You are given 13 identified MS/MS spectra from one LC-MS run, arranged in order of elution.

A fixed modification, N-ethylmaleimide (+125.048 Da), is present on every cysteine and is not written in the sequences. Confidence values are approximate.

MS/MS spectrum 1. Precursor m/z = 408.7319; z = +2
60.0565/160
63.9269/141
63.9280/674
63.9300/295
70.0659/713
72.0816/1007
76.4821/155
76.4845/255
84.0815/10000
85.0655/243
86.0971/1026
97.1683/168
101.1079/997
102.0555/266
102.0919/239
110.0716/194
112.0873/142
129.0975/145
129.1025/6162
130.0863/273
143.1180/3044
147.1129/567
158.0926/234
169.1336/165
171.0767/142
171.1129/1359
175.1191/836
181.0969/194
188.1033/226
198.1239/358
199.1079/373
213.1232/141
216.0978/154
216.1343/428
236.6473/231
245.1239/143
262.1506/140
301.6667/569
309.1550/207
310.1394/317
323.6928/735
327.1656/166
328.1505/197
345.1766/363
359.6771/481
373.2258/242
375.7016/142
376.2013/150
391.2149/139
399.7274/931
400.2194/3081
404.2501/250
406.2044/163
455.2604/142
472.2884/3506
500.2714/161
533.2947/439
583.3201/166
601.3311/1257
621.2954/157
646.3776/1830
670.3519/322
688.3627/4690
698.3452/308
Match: KSEPLSR
Confidence: 99%
Alternatives: none
Fragment assignments: 175.1191 (y1), 262.1506 (y2), 472.2884 (y4), 236.6473 (y4(2+)), 601.3311 (y5), 688.3627 (y6), 216.1343 (b2), 345.1766 (b3), 158.0926 (y1-NH3), 245.1239 (y2-NH3), 455.2604 (y4-NH3), 583.3201 (y5-H2O), 670.3519 (y6-H2O), 198.1239 (b2-H2O), 199.1079 (b2-NH3), 327.1656 (b3-H2O), 328.1505 (b3-NH3), 101.1079 (a1), 399.7274 (p-H2O(2+)), 400.2194 (p-NH3(2+)), 70.0659 (imm. P), 84.0815 (imm. K-NH3), 86.0971 (imm. L/I), 102.0555 (imm. E), 112.0873 (imm. R-NH3)

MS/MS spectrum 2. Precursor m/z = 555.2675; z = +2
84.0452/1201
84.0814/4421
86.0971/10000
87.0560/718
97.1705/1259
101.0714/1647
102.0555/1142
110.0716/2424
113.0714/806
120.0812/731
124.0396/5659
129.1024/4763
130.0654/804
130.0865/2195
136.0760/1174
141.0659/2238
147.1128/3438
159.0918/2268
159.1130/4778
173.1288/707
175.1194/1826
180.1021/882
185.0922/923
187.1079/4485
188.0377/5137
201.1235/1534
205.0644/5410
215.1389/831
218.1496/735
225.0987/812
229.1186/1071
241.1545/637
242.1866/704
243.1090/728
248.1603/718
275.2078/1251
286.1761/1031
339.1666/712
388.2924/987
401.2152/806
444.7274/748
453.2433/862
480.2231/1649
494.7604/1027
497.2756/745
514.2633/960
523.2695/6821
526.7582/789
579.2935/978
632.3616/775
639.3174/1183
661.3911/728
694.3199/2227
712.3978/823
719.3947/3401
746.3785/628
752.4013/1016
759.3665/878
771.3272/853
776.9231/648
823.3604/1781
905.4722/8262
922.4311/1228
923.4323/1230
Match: GM[Oxidation]WSDEIKK
Confidence: 99%
Alternatives: none
Fragment assignments: 147.1128 (y1), 275.2078 (y2), 388.2924 (y3), 632.3616 (y5), 719.3947 (y6), 905.4722 (y7), 453.2433 (y7(2+)), 526.7582 (y8(2+)), 205.0644 (b2), 129.1024 (y1-H2O), 130.0865 (y1-NH3), 444.7274 (y7-NH3(2+)), 494.7604 (y8-CH4SO(2+)), 141.0659 (b2-CH4SO), 771.3272 (b7-CH4SO), 523.2695 (p-CH4SO(2+)), 84.0452 (imm. E-H2O), 84.0814 (imm. K-NH3), 86.0971 (imm. L/I), 102.0555 (imm. E), 159.0918 (imm. W)

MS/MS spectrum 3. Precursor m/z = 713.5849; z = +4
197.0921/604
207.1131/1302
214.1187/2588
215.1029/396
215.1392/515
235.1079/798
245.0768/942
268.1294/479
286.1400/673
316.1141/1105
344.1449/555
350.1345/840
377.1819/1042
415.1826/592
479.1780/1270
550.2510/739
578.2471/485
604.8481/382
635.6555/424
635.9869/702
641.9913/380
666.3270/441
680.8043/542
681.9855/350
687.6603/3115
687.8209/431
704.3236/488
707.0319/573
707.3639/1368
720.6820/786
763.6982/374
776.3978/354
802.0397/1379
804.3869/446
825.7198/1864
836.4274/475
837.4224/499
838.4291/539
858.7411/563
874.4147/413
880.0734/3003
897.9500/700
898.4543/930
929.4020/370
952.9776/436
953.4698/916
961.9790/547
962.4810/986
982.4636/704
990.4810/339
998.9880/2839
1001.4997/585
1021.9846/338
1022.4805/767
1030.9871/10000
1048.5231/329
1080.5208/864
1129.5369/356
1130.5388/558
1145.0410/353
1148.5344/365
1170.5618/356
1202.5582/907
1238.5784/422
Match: NVYADEVPSEERAKDENEM[Oxidation]LNQVR
Confidence: 90%
Alternatives: none
Fragment assignments: 1148.5344 (y9), 874.4147 (y14(2+)), 982.4636 (y16(2+)), 1030.9871 (y17(2+)), 687.6603 (y17(3+)), 1080.5208 (y18(2+)), 720.6820 (y18(3+)), 1145.0410 (y19(2+)), 763.6982 (y19(3+)), 1202.5582 (y20(2+)), 802.0397 (y20(3+)), 825.7198 (y21(3+)), 880.0734 (y22(3+)), 214.1187 (b2), 377.1819 (b3), 687.8209 (y11-NH3(2+)), 998.9880 (y17-CH4SO(2+)), 1021.9846 (y17-H2O(2+)), 1022.4805 (y17-NH3(2+)), 1048.5231 (y18-CH4SO(2+)), 1170.5618 (y20-CH4SO(2+)), 197.0921 (b2-NH3), 207.1131 (internal YA-CO), 235.1079 (internal YA), 245.0768 (internal DE), 316.1141 (internal ADE), 344.1449 (internal DEV), 350.1345 (internal YAD), 415.1826 (internal ADEV), 479.1780 (internal YADE)

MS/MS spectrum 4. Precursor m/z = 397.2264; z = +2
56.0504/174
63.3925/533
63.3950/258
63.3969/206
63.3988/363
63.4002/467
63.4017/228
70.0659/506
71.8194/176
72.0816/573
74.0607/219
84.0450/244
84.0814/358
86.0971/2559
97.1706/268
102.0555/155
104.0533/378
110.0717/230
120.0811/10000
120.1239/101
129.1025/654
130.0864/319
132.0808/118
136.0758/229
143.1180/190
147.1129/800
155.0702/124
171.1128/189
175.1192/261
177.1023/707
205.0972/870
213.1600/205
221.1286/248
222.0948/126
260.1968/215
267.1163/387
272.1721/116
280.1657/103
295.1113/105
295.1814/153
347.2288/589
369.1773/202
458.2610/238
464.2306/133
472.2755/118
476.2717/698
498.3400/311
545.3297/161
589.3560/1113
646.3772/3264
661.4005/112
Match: FGLESLK
Confidence: 99%
Alternatives: none
Fragment assignments: 147.1129 (y1), 260.1968 (y2), 347.2288 (y3), 476.2717 (y4), 589.3560 (y5), 295.1814 (y5(2+)), 646.3772 (y6), 205.0972 (b2), 129.1025 (y1-H2O), 130.0864 (y1-NH3), 458.2610 (y4-H2O), 177.1023 (a2), 143.1180 (internal GL-CO), 171.1128 (internal GL), 84.0450 (imm. E-H2O), 84.0814 (imm. K-NH3), 86.0971 (imm. L/I), 102.0555 (imm. E), 120.0811 (imm. F)

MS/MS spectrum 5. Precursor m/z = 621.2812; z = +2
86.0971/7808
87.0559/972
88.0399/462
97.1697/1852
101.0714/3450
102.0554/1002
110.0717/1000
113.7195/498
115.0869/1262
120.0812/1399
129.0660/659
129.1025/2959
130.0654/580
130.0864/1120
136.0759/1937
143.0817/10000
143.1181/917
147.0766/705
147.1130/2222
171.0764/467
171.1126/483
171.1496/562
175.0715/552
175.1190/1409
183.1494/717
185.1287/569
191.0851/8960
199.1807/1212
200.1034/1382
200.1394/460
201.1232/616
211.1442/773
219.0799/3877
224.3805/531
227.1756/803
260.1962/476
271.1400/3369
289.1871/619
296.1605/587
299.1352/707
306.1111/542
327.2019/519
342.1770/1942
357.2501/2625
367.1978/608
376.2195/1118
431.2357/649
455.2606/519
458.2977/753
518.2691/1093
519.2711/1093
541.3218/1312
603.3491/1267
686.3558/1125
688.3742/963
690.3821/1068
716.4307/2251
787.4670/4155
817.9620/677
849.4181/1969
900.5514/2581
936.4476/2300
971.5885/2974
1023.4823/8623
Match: SMSSYCTPLK
Confidence: 99%
Alternatives: none
Fragment assignments: 147.1130 (y1), 260.1962 (y2), 357.2501 (y3), 458.2977 (y4), 686.3558 (y5), 849.4181 (y6), 936.4476 (y7), 1023.4823 (y8), 219.0799 (b2), 306.1111 (b3), 129.1025 (y1-H2O), 130.0864 (y1-NH3), 191.0851 (a2), 86.0971 (imm. L/I), 136.0759 (imm. Y)
Further peaks fit a co-eluting peptide: AAQALAINISAAK, 2+, precursor 621.36. Ions: 143.0817 (b2), 271.1400 (b3), 289.1871 (y3), 342.1770 (b4), 376.2195 (y4), 455.2606 (b5), 603.3491 (y6), 716.4307 (y7), 787.4670 (y8), 900.5514 (y9), 971.5885 (y10)

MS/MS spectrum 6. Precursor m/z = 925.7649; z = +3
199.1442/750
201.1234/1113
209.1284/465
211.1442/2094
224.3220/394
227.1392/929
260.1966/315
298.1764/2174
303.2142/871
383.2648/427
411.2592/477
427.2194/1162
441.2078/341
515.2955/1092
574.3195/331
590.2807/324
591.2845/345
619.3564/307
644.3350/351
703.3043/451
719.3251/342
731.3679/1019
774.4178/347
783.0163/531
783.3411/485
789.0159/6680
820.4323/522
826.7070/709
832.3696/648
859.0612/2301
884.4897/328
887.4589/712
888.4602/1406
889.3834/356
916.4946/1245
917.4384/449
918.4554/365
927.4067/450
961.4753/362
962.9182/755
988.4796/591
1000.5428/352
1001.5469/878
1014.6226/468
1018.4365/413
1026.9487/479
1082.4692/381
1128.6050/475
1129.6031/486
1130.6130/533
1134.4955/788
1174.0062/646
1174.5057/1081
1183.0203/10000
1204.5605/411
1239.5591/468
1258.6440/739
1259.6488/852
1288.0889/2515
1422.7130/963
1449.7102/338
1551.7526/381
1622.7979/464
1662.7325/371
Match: SLPLPSQQFDNQSESEAWSEPDRK
Confidence: 99%
Alternatives: none
Fragment assignments: 303.2142 (y2), 515.2955 (y4), 644.3350 (y5), 731.3679 (y6), 988.4796 (y8), 1204.5605 (y10), 1662.7325 (y14), 889.3834 (y15(2+)), 962.9182 (y16(2+)), 1026.9487 (y17(2+)), 1134.4955 (y19(2+)), 1183.0203 (y20(2+)), 1239.5591 (y21(2+)), 826.7070 (y21(3+)), 1288.0889 (y22(2+)), 859.0612 (y22(3+)), 201.1234 (b2), 298.1764 (b3), 411.2592 (b4), 1018.4365 (y17-NH3(2+)), 1082.4692 (y18-NH3(2+)), 1174.0062 (y20-H2O(2+)), 1174.5057 (y20-NH3(2+)), 383.2648 (a4), 211.1442 (internal LP), 441.2078 (internal PSQQ), 703.3043 (internal PSQQFD)

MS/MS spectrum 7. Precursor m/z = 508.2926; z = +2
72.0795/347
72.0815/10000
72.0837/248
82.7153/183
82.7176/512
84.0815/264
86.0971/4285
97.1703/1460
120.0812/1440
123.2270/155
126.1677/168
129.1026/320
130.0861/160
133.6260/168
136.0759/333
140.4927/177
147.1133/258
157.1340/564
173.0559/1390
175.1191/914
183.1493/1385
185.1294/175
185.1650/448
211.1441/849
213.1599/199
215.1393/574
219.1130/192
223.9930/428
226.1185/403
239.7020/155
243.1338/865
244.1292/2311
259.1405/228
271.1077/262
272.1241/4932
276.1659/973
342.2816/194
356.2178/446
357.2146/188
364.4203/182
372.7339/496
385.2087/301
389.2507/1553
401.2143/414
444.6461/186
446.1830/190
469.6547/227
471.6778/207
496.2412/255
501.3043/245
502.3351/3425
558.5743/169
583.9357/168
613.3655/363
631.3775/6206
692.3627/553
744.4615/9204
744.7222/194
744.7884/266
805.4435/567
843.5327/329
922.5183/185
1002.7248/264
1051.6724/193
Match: DGVIELITR
Confidence: 99%
Alternatives: none
Fragment assignments: 175.1191 (y1), 276.1659 (y2), 389.2507 (y3), 502.3351 (y4), 631.3775 (y5), 744.4615 (y6), 372.7339 (y6(2+)), 843.5327 (y7), 173.0559 (b2), 272.1241 (b3), 385.2087 (b4), 259.1405 (y2-NH3), 613.3655 (y5-H2O), 496.2412 (b5-H2O), 244.1292 (a3), 357.2146 (a4), 185.1650 (internal VI-CO), 213.1599 (internal VI), 215.1393 (internal IT), 243.1338 (internal IE), 356.2178 (internal IEL), 72.0815 (imm. V), 86.0971 (imm. L/I)

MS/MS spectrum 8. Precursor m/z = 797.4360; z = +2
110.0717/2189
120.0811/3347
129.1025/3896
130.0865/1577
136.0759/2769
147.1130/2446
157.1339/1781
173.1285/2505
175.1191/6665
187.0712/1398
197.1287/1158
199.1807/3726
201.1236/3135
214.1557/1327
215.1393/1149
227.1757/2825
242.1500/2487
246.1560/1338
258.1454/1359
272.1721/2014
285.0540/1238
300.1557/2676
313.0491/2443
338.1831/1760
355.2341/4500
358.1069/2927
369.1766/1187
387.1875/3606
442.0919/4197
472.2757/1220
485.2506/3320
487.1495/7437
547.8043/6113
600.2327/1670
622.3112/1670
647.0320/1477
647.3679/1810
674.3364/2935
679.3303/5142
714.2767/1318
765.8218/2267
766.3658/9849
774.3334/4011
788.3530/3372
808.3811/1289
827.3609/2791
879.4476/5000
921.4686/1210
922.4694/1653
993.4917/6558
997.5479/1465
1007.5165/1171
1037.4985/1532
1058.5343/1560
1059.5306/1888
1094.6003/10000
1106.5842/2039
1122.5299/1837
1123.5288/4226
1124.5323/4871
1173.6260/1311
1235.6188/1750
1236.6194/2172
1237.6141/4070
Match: SLGELPPHVFAIADK
Confidence: 90%
Alternatives: none
Fragment assignments: 147.1130 (y1), 997.5479 (y9), 1094.6003 (y10), 547.8043 (y10(2+)), 201.1236 (b2), 258.1454 (b3), 387.1875 (b4), 129.1025 (y1-H2O), 130.0865 (y1-NH3), 369.1766 (b4-H2O), 173.1285 (a2), 300.1557 (internal LGE), 110.0717 (imm. H), 120.0811 (imm. F)
Further peaks fit a co-eluting peptide: CEELNLSGHFYR, 2+, precursor 796.86. Ions: 175.1191 (y1), 338.1831 (y2), 358.1069 (b2), 485.2506 (y3), 487.1495 (b3), 600.2327 (b4), 622.3112 (y4), 679.3303 (y5), 714.2767 (b5), 766.3658 (y6), 827.3609 (b6), 879.4476 (y7), 993.4917 (y8), 1235.6188 (y10)

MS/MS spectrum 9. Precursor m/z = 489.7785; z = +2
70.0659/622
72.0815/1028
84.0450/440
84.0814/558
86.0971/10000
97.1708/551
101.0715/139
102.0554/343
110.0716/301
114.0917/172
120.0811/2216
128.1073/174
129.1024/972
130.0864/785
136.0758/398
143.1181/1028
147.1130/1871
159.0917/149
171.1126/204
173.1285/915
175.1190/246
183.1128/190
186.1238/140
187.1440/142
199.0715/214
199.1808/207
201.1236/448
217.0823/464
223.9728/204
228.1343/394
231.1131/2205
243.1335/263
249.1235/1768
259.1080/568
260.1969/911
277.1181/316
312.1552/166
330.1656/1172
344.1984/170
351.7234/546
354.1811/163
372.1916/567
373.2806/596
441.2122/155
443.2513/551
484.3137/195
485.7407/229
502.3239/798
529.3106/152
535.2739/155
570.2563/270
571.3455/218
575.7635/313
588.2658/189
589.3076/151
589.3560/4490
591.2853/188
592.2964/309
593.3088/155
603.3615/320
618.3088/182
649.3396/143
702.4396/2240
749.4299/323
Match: EFLSELIK
Confidence: 99%
Alternatives: none
Fragment assignments: 147.1130 (y1), 260.1969 (y2), 373.2806 (y3), 502.3239 (y4), 589.3560 (y5), 702.4396 (y6), 351.7234 (y6(2+)), 277.1181 (b2), 129.1024 (y1-H2O), 130.0864 (y1-NH3), 484.3137 (y4-H2O), 571.3455 (y5-H2O), 259.1080 (b2-H2O), 372.1916 (b3-H2O), 588.2658 (b5-H2O), 102.0554 (a1), 249.1235 (a2), 173.1285 (internal LS-CO), 183.1128 (internal LS-H2O), 199.0715 (internal SE-H2O), 201.1236 (internal LS), 217.0823 (internal SE), 243.1335 (internal EL), 312.1552 (internal LSE-H2O), 330.1656 (internal LSE), 443.2513 (internal LSEL), 84.0450 (imm. E-H2O), 84.0814 (imm. K-NH3), 86.0971 (imm. L/I), 120.0811 (imm. F)

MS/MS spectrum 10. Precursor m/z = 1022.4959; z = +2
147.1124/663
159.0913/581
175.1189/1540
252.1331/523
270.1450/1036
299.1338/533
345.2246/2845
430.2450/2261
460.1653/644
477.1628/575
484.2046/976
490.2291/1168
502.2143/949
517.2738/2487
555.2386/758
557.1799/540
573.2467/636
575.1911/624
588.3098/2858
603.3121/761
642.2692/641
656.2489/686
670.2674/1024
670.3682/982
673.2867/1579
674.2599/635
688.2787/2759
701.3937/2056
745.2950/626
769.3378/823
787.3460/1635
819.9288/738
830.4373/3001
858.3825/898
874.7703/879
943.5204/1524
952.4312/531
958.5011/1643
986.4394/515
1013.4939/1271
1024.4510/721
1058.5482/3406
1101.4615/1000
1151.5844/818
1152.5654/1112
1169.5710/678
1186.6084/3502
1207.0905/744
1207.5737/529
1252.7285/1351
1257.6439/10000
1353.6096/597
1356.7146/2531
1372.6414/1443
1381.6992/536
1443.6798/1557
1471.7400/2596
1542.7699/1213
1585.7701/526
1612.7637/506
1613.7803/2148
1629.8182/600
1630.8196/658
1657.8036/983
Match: IGSEDADVAQDIELAGDGIR
Confidence: 99%
Alternatives: none
Fragment assignments: 175.1189 (y1), 345.2246 (y3), 517.2738 (y5), 588.3098 (y6), 701.3937 (y7), 830.4373 (y8), 943.5204 (y9), 1058.5482 (y10), 1186.6084 (y11), 1257.6439 (y12), 1356.7146 (y13), 1471.7400 (y14), 1542.7699 (y15), 1657.8036 (y16), 502.2143 (b5), 573.2467 (b6), 688.2787 (b7), 787.3460 (b8), 858.3825 (b9), 986.4394 (b10), 1101.4615 (b11), 1169.5710 (y11-NH3), 484.2046 (b5-H2O), 555.2386 (b6-H2O), 670.2674 (b7-H2O), 769.3378 (b8-H2O), 1013.4939 (p-H2O(2+))

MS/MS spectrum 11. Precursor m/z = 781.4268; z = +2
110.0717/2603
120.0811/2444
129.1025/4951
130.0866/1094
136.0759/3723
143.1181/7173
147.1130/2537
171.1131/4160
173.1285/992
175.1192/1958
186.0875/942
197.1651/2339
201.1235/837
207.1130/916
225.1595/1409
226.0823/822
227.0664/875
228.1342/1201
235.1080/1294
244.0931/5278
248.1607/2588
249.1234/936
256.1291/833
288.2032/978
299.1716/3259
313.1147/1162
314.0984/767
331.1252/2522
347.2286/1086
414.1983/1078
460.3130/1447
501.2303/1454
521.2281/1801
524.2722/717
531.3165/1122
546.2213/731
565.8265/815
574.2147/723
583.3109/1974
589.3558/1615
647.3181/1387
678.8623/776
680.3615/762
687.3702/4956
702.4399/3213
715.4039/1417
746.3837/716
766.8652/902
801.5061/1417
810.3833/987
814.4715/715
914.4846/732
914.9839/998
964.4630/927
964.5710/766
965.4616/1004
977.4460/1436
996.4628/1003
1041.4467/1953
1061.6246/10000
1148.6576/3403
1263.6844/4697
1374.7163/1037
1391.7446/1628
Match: AVQDSPYVLELVTK
Confidence: 99%
Alternatives: none
Fragment assignments: 147.1130 (y1), 248.1607 (y2), 347.2286 (y3), 460.3130 (y4), 589.3558 (y5), 702.4399 (y6), 801.5061 (y7), 964.5710 (y8), 1061.6246 (y9), 531.3165 (y9(2+)), 1148.6576 (y10), 1263.6844 (y11), 1391.7446 (y12), 171.1131 (b2), 299.1716 (b3), 414.1983 (b4), 501.2303 (b5), 129.1025 (y1-H2O), 130.0866 (y1-NH3), 565.8265 (y10-H2O(2+)), 1374.7163 (y12-NH3), 687.3702 (y12-H2O(2+)), 143.1181 (a2), 173.1285 (internal VT-CO), 201.1235 (internal VT), 228.1342 (internal VQ), 244.0931 (internal QD), 313.1147 (internal QDS-H2O), 331.1252 (internal QDS), 715.4039 (internal PYVLEL), 136.0759 (imm. Y)

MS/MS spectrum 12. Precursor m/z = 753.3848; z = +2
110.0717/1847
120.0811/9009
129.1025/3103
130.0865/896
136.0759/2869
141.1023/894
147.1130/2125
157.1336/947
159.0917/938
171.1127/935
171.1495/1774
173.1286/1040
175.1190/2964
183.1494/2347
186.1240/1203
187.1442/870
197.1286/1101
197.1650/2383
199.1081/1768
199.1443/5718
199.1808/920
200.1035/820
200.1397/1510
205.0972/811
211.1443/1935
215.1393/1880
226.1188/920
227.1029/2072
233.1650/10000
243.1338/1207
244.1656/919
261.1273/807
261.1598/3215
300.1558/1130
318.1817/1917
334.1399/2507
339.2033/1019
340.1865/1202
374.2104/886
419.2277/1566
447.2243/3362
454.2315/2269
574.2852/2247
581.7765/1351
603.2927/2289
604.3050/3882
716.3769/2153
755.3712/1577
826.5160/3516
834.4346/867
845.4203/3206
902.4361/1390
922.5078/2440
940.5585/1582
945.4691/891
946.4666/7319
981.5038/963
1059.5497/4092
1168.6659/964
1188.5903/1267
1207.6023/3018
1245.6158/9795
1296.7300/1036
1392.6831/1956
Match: IFGELTELSCLR
Confidence: 99%
Alternatives: none
Fragment assignments: 175.1190 (y1), 603.2927 (y4), 716.3769 (y5), 845.4203 (y6), 946.4666 (y7), 1059.5497 (y8), 1188.5903 (y9), 1245.6158 (y10), 1392.6831 (y11), 261.1598 (b2), 318.1817 (b3), 447.2243 (b4), 233.1650 (a2), 419.2277 (a4), 187.1442 (internal LT-CO), 197.1286 (internal LT-H2O), 205.0972 (internal FG), 215.1393 (internal LT), 243.1338 (internal EL), 300.1558 (internal GEL), 334.1399 (internal FGE), 120.0811 (imm. F)

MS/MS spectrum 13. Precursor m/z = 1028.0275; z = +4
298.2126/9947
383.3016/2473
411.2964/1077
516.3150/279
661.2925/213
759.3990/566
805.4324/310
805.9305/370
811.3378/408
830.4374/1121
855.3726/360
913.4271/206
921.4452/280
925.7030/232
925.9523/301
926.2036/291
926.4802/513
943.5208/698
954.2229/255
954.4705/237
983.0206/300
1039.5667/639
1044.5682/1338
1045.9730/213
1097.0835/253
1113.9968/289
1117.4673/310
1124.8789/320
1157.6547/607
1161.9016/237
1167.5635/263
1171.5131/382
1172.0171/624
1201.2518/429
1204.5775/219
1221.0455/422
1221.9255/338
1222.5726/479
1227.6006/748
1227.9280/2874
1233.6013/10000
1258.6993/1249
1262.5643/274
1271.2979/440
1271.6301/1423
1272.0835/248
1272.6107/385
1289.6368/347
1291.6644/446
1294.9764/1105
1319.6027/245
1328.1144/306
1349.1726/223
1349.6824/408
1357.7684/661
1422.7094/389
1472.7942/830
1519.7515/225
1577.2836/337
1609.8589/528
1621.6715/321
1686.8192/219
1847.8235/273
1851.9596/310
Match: LLAIPTQGYNGHFDNFQDLINQHDVTITLANEEVIR
Confidence: 99%
Alternatives: none
Fragment assignments: 516.3150 (y4), 759.3990 (y6), 830.4374 (y7), 943.5208 (y8), 1044.5682 (y9), 1157.6547 (y10), 1258.6993 (y11), 1357.7684 (y12), 1472.7942 (y13), 1609.8589 (y14), 805.4324 (y14(2+)), 1851.9596 (y16), 926.4802 (y16(2+)), 983.0206 (y17(2+)), 1039.5667 (y18(2+)), 1097.0835 (y19(2+)), 1291.6644 (y22(2+)), 1349.1726 (y23(2+)), 1422.7094 (y24(2+)), 1519.7515 (y26(2+)), 1686.8192 (y29(2+)), 1124.8789 (y29(3+)), 1167.5635 (y30(3+)), 1201.2518 (y31(3+)), 1233.6013 (y32(3+)), 1271.2979 (y33(3+)), 1294.9764 (y34(3+)), 298.2126 (b3), 411.2964 (b4), 383.3016 (a4), 661.2925 (internal PTQGYN), 805.9305 (y14(2+)+i), 1271.6301 (y33(3+)+i), 1349.6824 (y23(2+)+i)

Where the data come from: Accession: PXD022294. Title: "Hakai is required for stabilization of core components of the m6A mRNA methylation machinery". This sample is of Drosophila melanogaster origin. The sample: strain: S2R+; material: cells; genotype: control knockdown (lacZ dsRNA). Digestion protease: trypsin. Measured on Q Exactive Plus (HCD).